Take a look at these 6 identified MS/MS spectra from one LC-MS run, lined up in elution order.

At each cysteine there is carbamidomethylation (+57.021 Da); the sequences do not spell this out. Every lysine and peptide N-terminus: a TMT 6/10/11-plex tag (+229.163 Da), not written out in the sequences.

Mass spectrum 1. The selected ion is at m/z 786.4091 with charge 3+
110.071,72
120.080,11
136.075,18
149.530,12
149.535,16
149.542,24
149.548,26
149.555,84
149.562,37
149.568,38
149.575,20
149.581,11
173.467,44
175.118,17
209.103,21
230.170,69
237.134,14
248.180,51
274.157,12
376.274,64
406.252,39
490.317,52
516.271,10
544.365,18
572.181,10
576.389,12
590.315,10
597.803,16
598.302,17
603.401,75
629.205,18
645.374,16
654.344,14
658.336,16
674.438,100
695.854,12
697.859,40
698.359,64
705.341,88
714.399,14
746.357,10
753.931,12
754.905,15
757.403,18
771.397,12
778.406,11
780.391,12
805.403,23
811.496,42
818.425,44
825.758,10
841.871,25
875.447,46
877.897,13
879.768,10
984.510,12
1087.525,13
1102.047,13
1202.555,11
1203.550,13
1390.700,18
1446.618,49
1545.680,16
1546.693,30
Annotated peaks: y1 at 376.274 | y2 at 490.317 | y3 at 603.401 | y4 at 674.438 | y5 at 811.496 | y5^2+ at 406.252 | b4 at 590.315 | b5 at 705.341 | b6 at 818.425 | b7 at 875.447 | b9 at 1087.525 | b10 at 1202.555 | b12 at 1446.618 | b13 at 1545.680 | b14^2+ at 841.871 | precursor-NH3^3+ at 780.391 | int(HA) at 209.103 | int(VH) at 237.134 | int(PDDED) at 572.181 | immonium H at 110.071 | whole tag at 230.170 | b10 M+1 at 1203.550 | b13 M+1 at 1546.693
ID: GTAMDIGPDDEDVHALNK as its M+1 isotope
Conf.: fairly confident, 90%
Close rivals: -
Intensity explained: 51%; Backbone bonds with an ion: 12 of 17; Precursor neutral mass: 2356.205 Da (M+1 peak)

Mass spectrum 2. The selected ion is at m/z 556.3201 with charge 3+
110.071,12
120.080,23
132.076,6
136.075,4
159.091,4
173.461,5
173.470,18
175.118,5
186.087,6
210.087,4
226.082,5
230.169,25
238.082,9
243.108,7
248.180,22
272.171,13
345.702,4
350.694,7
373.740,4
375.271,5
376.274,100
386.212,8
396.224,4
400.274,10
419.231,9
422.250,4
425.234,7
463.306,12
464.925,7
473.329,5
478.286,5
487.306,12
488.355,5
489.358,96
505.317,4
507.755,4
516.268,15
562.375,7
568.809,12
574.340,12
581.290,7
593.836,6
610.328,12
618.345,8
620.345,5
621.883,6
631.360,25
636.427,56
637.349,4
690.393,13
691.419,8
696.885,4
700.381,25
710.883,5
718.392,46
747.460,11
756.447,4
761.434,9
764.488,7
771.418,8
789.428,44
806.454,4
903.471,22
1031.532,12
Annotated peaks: y1 at 376.274 | y2 at 489.358 | y3 at 636.427 | y4 at 764.488 | b2 at 400.274 | b3 at 487.306 | b4 at 574.340 | b5 at 631.360 | b6 at 718.392 | b7 at 789.428 | b8 at 903.471 | b9 at 1031.532 | y4-NH3 at 747.460 | b6-H2O at 700.381 | b7-H2O at 771.418 | a6 at 690.393 | a7 at 761.434 | int(AN) at 186.087 | int(NQ) at 243.108 | immonium F at 120.080 | whole tag at 230.169
ID: GLSSGSANQFIK
Conf.: confident, 99%
Close rivals: -
Intensity explained: 65%; Backbone bonds with an ion: 10 of 11; Precursor neutral mass: 1665.938 Da; Cleavage: one end was not made by the enzyme

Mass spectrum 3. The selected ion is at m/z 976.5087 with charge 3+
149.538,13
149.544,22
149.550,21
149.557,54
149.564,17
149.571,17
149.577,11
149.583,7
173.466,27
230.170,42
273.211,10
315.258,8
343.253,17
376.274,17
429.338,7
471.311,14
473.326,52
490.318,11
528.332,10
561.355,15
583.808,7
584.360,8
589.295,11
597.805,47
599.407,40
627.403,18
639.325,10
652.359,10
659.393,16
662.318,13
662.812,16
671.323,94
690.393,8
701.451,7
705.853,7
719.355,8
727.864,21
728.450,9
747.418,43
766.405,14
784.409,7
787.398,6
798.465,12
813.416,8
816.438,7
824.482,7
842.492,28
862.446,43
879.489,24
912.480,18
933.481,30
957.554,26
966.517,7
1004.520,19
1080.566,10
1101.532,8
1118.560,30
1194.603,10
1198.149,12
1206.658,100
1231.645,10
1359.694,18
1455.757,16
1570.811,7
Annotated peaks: y1 at 376.274 | y2 at 490.318 | y3 at 561.355 | y4 at 690.393 | y5 at 747.418 | y6 at 862.446 | y7 at 933.481 | y8 at 1004.520 | y9 at 1118.560 | y10 at 1231.645 | y12 at 1359.694 | b4 at 652.359 | b5 at 766.405 | b6 at 879.489 | b7 at 966.517 | b8 at 1080.566 | b9 at 1194.603 | b9^2+ at 597.805 | b10^2+ at 671.323 | b11^2+ at 727.864 | b12^2+ at 784.409 | y9-NH3 at 1101.532 | y13-NH3 at 1455.757 | b9-NH3^2+ at 589.295 | b10-H2O^2+ at 662.318 | b10-NH3^2+ at 662.812 | b11-NH3^2+ at 719.355 | whole tag at 230.170
ID: GHLDNISNNM[Oxidation]LIGAINAAN[Deamidated]GEANK as its M+1 isotope
Conf.: fairly confident, 90%
Close rivals: -
Intensity explained: 48%; Backbone bonds with an ion: 19 of 23; Precursor neutral mass: 2926.504 Da (M+1 peak)

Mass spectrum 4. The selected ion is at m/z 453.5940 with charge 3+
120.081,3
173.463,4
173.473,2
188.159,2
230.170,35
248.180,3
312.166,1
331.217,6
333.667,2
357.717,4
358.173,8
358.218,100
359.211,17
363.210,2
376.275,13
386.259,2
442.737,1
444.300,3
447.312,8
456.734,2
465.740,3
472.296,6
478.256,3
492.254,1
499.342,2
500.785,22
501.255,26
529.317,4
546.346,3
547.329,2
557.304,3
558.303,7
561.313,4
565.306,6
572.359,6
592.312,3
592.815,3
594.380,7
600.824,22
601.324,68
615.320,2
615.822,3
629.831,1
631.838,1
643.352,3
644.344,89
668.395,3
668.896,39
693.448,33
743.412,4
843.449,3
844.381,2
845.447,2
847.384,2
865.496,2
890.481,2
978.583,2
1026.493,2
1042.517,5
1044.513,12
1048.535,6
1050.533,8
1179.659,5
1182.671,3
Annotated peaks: y1 at 376.275 | y2 at 447.312 | y3 at 594.380 | y4 at 693.448 | y7^2+ at 500.785 | b1 at 359.211 | b2 at 472.296 | b3 at 529.317 | a1 at 331.217 | a2 at 444.300 | immonium F at 120.081 | whole tag at 230.170
ID: EIGDVFAK with a sodium ion in place of a proton (+21.982 Da) (unlocalised)
Conf.: fairly confident, 90%
Close rivals: -
Precursor neutral mass: 1357.760 Da

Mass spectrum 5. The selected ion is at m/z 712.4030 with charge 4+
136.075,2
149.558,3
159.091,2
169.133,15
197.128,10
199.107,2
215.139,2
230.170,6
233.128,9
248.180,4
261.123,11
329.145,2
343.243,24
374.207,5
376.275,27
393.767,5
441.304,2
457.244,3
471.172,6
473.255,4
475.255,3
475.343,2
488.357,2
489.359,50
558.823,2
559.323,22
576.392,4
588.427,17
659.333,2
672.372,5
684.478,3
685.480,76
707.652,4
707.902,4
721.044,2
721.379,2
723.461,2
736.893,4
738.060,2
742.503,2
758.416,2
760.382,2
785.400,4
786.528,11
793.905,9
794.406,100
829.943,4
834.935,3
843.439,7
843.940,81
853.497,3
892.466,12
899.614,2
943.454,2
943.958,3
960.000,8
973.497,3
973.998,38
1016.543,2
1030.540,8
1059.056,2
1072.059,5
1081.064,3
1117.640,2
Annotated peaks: y1 at 376.275 | y2 at 489.359 | y3 at 588.427 | y4 at 685.480 | y4^2+ at 343.243 | y5 at 786.528 | y5^2+ at 393.767 | y6 at 899.614 | b2 at 473.255 | b3 at 659.333 | b4 at 760.382 | b5 at 1117.640 | b5^2+ at 559.323 | b7^2+ at 672.372 | b8^2+ at 736.893 | b9^2+ at 794.406 | b10^2+ at 843.940 | b11^2+ at 892.466 | b12^2+ at 973.998 | b13^2+ at 1030.540 | b14^2+ at 1081.064 | y6-H2O^2+ at 441.304 | b9-H2O^2+ at 785.400 | b10-H2O^2+ at 834.935 | b14-H2O^2+ at 1072.059 | precursor-H2O^4+ at 707.652 | precursor-NH3^4+ at 707.902 | int(VP-CO) at 169.133 | int(VP) at 197.128 | int(TP) at 199.107 | int(LT) at 215.139 | int(PY-CO) at 233.128 | int(PY) at 261.123 | int(PYL) at 374.207 | int(PEED) at 471.172 | int(PYLT) at 475.255 | immonium Y at 136.075 | immonium W at 159.091 | whole tag at 230.170
ID: NEWTKPEEDVPYLTPVLK as its M+1 isotope
Conf.: confident, 99%
Close rivals: -
Intensity explained: 88%; Backbone bonds with an ion: 15 of 17; Precursor neutral mass: 2845.583 Da (M+1 peak)

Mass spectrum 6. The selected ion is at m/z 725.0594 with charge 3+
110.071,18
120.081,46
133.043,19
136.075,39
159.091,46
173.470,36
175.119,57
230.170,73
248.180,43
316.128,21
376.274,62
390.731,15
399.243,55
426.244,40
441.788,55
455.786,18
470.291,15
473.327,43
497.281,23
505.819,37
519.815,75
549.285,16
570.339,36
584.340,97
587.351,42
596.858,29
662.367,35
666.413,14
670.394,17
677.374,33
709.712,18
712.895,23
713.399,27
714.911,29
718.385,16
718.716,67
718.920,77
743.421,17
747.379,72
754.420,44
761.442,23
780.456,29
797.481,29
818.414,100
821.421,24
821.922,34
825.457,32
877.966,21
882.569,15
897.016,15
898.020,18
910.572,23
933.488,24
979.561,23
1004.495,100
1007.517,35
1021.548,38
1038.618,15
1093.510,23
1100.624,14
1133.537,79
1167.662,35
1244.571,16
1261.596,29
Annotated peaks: y1 at 175.119 | y5 at 587.351 | y6 at 747.379 | y7 at 818.414 | y8 at 1004.495 | y9 at 1133.537 | y10 at 1261.596 | b5 at 797.481 | b5^2+ at 399.243 | b6 at 910.572 | b6^2+ at 455.786 | b7 at 1038.618 | b7^2+ at 519.815 | b8 at 1167.662 | b8^2+ at 584.340 | b9^2+ at 677.374 | b10^2+ at 712.895 | b12^2+ at 821.421 | b13^2+ at 877.966 | y10-NH3 at 1244.571 | b2-NH3 at 470.291 | b4-NH3 at 666.413 | b5-NH3 at 780.456 | b5-NH3^2+ at 390.731 | a6 at 882.569 | precursor-H2O^3+ at 718.385 | precursor-NH3^3+ at 718.716 | int(EW) at 316.128 | immonium C(cam) at 133.043 | immonium W at 159.091 | whole tag at 230.170 | b10^2+ M+1 at 713.399 | b12^2+ M+1 at 821.922
ID: RTPVNLQEWACGLIER as its M+2 isotope
Conf.: confident, 99%
Close rivals: -
Intensity explained: 57%; Backbone bonds with an ion: 10 of 15; Precursor neutral mass: 2172.156 Da (M+2 peak)

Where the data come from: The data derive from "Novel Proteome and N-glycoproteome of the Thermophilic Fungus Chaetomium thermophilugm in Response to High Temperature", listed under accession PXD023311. The sample comes from Thermochaetoides thermophila. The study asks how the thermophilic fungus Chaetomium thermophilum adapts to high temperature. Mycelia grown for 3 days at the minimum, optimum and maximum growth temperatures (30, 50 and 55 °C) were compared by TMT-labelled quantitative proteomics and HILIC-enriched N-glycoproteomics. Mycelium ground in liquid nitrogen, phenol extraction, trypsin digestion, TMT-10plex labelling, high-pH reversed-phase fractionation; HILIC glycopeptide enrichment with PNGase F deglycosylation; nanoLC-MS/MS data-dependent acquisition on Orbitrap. Proteins were cut into peptides with trypsin. The peptide ions were fragmented by HCD; the mass spectrometer was Q Exactive Plus.